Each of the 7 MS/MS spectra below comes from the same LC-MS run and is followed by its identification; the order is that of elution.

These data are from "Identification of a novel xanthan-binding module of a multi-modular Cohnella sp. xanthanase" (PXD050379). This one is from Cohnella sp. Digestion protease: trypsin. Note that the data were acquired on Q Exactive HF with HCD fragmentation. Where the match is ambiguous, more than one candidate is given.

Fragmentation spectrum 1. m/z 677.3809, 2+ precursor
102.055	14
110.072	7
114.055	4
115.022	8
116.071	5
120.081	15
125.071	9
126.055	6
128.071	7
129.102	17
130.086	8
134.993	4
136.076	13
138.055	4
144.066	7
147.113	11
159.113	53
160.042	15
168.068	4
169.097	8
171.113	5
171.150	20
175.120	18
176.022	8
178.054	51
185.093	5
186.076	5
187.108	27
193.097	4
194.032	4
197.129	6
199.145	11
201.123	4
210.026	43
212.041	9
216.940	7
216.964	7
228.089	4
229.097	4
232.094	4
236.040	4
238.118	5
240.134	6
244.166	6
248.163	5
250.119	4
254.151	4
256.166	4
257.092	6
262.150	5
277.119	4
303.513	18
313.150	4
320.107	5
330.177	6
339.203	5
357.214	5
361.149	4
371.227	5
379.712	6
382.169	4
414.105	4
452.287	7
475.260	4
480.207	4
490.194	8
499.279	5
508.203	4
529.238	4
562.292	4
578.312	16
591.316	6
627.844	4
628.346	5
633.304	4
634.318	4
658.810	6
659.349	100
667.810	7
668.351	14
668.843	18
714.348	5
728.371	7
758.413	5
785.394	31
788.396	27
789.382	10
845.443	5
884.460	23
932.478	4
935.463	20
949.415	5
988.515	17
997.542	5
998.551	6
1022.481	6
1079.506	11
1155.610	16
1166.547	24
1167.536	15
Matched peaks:
175.120	y1
262.150	y2
591.316	y5
728.371	y6
785.394	y7
884.460	y8
997.542	y9
499.279	y9++
1155.610	y11
578.312	y11++
627.844	y12++
199.145	b2
256.166	b3
357.214	b4
339.203	b4-H2O
452.287	b5-H2O
171.150	a2
102.055	immonium E
110.072	immonium H
628.346	y12++ isotope
998.551	y9 isotope
Putative peptide: VVGTIVGHEVTSR, probability 99%
PTMs: none | Theoretical neutral mass: 1352.7412 Da | Mass error: +4.5 ppm | Residues the ladder does not order: E9-T11

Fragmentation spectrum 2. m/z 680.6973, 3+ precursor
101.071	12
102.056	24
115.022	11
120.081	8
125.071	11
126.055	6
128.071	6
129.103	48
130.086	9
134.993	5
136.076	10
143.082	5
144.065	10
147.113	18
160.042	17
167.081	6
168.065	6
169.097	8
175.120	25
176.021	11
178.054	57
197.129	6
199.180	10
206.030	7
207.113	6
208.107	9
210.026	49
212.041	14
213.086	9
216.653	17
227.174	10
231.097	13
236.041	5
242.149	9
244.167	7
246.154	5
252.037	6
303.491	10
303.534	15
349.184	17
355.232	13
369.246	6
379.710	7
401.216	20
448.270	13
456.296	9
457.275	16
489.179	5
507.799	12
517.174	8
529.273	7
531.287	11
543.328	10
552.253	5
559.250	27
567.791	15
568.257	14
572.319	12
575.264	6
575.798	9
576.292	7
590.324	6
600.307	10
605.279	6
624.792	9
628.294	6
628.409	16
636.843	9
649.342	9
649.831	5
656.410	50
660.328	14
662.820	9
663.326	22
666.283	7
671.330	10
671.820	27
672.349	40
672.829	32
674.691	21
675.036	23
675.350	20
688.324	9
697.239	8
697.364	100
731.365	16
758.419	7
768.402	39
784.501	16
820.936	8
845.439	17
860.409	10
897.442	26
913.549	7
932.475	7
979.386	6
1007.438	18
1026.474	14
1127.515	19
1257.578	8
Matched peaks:
175.120	y1
401.216	y3
529.273	y4
600.307	y5
697.364	y6
349.184	y6++
768.402	y7
897.442	y8
1026.474	y9
1127.515	y10
456.296	b4
543.328	b5
656.410	b6
784.501	b7
913.549	b8
457.275	b8++
507.799	b9++
572.319	b10++
636.843	b11++
672.349	b12++
120.081	b2-NH3++
448.270	b8-H2O++
628.409	a6
674.691	parent-H2O+++
489.179	internal ETEE
101.071	immonium Q
102.056	immonium E
Putative peptide: RVSLSIKETEEAPAQPER, probability 99%
PTMs: none | Theoretical neutral mass: 2039.0647 Da | Mass error: +2.6 ppm | Residues the ladder does not order: R1-L4, P16-E17

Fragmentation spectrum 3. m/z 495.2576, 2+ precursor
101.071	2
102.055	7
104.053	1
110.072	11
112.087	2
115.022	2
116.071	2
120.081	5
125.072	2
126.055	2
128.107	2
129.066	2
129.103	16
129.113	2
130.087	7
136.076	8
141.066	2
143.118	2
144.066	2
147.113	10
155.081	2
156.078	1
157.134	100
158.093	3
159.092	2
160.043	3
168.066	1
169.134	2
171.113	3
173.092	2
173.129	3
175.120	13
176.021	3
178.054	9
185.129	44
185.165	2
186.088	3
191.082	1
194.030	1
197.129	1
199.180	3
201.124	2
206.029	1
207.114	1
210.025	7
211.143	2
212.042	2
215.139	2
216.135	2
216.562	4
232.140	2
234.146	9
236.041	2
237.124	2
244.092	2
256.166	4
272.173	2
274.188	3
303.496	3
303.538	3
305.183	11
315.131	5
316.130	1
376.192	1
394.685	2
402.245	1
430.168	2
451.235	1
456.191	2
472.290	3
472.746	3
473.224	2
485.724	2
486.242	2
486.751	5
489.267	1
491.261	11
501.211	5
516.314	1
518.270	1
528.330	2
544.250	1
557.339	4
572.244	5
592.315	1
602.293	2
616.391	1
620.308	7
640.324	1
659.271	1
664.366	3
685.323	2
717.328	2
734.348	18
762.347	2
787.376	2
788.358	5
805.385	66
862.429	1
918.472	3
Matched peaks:
147.113	y1
234.146	y2
305.183	y3
491.261	y4
620.308	y5
734.348	y6
805.385	y7
918.472	y8
185.129	b2
256.166	b3
129.103	y1-H2O
130.087	y1-NH3
216.135	y2-H2O
602.293	y5-H2O
717.328	y6-NH3
787.376	y7-H2O
788.358	y7-NH3
394.685	y7-NH3++
157.134	a2
158.093	internal AN-CO
186.088	internal AN
244.092	internal NE
315.131	internal ANE
316.130	internal EW
501.211	internal ANEW
102.055	immonium E
159.092	immonium W
Putative peptide: ALANEWASK, probability 99%
PTMs: none | Theoretical neutral mass: 988.4978 Da | Mass error: +2.9 ppm | Residues the ladder does not order: none

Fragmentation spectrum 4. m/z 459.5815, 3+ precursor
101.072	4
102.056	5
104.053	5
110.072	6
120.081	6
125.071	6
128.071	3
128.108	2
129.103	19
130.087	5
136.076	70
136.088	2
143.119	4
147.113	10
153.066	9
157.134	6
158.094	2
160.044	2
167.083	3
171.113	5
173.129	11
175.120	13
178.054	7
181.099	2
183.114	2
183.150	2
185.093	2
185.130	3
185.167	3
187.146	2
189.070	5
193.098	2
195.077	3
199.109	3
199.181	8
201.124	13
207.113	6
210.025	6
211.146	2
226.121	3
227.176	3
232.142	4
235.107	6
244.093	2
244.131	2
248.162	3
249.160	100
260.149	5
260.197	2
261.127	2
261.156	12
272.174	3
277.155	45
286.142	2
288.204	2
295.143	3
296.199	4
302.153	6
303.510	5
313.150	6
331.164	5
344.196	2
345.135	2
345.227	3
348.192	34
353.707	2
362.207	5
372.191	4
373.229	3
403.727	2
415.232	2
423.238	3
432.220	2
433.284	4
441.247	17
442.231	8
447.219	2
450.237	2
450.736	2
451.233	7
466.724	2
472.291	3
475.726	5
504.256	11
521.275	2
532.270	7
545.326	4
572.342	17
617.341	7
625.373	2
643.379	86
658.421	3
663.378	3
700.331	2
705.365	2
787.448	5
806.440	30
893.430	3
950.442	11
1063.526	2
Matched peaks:
147.113	y1
433.284	y4
663.378	y6
893.430	y8
447.219	y8++
950.442	y9
475.726	y9++
1063.526	y10
532.270	y10++
201.124	b2
129.103	y1-H2O
130.087	y1-NH3
466.724	y9-H2O++
183.114	b2-H2O
296.199	b3-H2O
173.129	a2
102.056	immonium E
Putative peptide: LSIIGDDTETGKK, probability 90%
PTMs: none | Theoretical neutral mass: 1375.7195 Da | Mass error: +2.3 ppm | Residues the ladder does not order: L1-S2, T8-E9, T10-K12

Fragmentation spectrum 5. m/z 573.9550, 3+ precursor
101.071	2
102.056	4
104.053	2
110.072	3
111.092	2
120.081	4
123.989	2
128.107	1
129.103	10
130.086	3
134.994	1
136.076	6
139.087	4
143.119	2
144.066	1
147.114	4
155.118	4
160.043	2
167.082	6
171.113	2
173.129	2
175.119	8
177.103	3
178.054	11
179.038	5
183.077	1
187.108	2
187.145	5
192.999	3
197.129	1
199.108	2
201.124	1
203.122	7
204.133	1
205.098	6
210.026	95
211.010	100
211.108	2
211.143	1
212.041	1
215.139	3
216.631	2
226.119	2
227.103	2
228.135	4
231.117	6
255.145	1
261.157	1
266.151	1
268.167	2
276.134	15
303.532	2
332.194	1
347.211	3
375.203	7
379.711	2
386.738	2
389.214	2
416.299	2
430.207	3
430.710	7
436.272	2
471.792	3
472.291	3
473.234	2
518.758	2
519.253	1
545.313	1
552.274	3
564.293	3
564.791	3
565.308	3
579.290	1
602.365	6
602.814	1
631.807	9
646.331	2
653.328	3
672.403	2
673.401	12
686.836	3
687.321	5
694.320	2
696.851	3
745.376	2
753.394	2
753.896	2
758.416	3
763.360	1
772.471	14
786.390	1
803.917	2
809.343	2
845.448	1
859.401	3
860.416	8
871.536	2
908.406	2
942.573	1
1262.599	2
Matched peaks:
175.119	y1
579.290	y5
694.320	y6
809.343	y7
908.406	y8
518.758	y9++
1262.599	y11
631.807	y11++
745.376	y13++
231.117	b2
686.836	y12-H2O++
687.321	y12-NH3++
203.122	a2
101.071	immonium Q
102.056	immonium E
104.053	immonium M
120.081	immonium F
Putative peptide: VMVQPEKVDDGEAFR, probability 90%
PTMs: none | Theoretical neutral mass: 1718.8298 Da | Mass error: +7.8 ppm | Residues the ladder does not order: V1-M2, V3-Q4, P5-E6, G11-F14
Likely also present: GFAVVAGEIRK/2 at m/z 573.84, with y1 147.114, b2 205.098, b3 276.134, b4 375.203, y3 416.299, b6 545.313, y5 602.365, y6 673.401, y7 772.471, y8 871.536, y9 942.573

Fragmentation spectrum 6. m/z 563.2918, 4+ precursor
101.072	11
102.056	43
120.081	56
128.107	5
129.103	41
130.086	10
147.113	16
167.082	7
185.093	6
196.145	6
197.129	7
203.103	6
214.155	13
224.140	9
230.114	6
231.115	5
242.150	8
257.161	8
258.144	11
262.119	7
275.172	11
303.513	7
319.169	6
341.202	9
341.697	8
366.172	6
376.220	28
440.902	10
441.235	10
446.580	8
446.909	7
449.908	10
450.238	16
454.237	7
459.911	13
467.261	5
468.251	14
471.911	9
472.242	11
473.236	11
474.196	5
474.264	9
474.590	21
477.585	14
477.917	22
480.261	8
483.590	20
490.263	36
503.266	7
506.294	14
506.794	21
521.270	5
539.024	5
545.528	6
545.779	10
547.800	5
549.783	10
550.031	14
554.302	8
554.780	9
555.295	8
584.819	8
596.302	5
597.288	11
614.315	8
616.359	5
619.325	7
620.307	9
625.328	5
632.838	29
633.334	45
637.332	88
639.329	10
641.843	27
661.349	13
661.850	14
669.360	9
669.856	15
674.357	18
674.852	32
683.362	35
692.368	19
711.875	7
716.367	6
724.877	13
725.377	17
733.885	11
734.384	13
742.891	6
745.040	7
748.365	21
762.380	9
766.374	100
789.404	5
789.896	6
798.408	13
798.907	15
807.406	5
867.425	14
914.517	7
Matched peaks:
147.113	y1
275.172	y2
376.220	y3
490.263	y4
637.332	y5
319.169	y5++
766.374	y6
867.425	y7
762.380	y13++
242.150	b2
614.315	b5
584.819	b10++
641.843	b11++
692.368	b12++
742.891	b13++
807.406	b14++
129.103	y1-H2O
130.086	y1-NH3
257.161	y2-H2O
258.144	y2-NH3
473.236	y4-NH3
619.325	y5-H2O
620.307	y5-NH3
748.365	y6-H2O
224.140	b2-H2O
467.261	b4-H2O
468.251	b4-NH3
596.302	b5-H2O
597.288	b5-NH3
547.800	b9-NH3++
632.838	b11-H2O++
633.334	b11-NH3++
683.362	b12-H2O++
733.885	b13-H2O++
734.384	b13-NH3++
798.408	b14-H2O++
101.072	a1
214.155	a2
185.093	internal TT-H2O
203.103	internal TT
230.114	internal TQ
262.119	internal FN
102.056	immonium E
120.081	immonium F
798.907	b14-H2O++ isotope
Putative peptide: QLKDEIDRIGNTTEFNTQK, probability 99%
PTMs: none | Theoretical neutral mass: 2249.1288 Da | Mass error: +4.1 ppm | Residues the ladder does not order: Q1-L2, K3-E5, D7-G10

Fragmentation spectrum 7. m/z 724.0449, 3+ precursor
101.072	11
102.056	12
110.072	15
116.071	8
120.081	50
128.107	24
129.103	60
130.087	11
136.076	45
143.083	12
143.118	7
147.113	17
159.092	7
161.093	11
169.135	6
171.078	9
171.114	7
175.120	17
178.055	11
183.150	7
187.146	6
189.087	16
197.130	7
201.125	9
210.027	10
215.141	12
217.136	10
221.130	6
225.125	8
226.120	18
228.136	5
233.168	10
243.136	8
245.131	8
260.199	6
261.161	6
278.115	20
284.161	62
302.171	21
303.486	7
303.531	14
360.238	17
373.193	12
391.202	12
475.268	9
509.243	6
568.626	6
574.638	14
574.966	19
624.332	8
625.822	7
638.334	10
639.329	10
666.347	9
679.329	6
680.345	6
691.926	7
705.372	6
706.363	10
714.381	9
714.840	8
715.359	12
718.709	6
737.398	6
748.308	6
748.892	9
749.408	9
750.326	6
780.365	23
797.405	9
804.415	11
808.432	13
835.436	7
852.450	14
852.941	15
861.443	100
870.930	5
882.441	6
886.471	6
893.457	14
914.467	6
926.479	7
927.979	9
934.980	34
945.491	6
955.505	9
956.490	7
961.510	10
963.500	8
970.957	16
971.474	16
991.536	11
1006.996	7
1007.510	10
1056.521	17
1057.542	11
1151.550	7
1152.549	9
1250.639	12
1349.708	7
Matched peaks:
147.113	y1
360.238	y3
475.268	y4
638.334	y5
737.398	y6
808.432	y7
955.505	y8
1250.639	y11
625.822	y11++
1349.708	y12
748.892	y13++
861.443	y15++
934.980	y16++
991.536	y17++
189.087	b2
302.171	b3
129.103	y1-H2O
130.087	y1-NH3
666.347	y12-H2O++
804.415	y14-NH3++
852.450	y15-H2O++
852.941	y15-NH3++
926.479	y16-NH3++
171.078	b2-H2O
284.161	b3-H2O
161.093	a2
143.118	internal AV-CO
171.114	internal AV
187.146	internal TI-CO
197.130	internal TI-H2O
215.141	internal TI
217.136	internal FP-CO
226.120	internal PQ
233.168	internal IF-CO
245.131	internal FP
261.161	internal IF
373.193	internal FPQ
101.072	immonium Q
110.072	immonium H
120.081	immonium F
136.076	immonium Y
Putative peptide: STIFPQFVGHTFAVYDGRK, probability 99%
PTMs: none | Theoretical neutral mass: 2169.1007 Da | Mass error: +5.6 ppm | Residues the ladder does not order: S1-T2, P5-Q6, G9-T11, G17-R18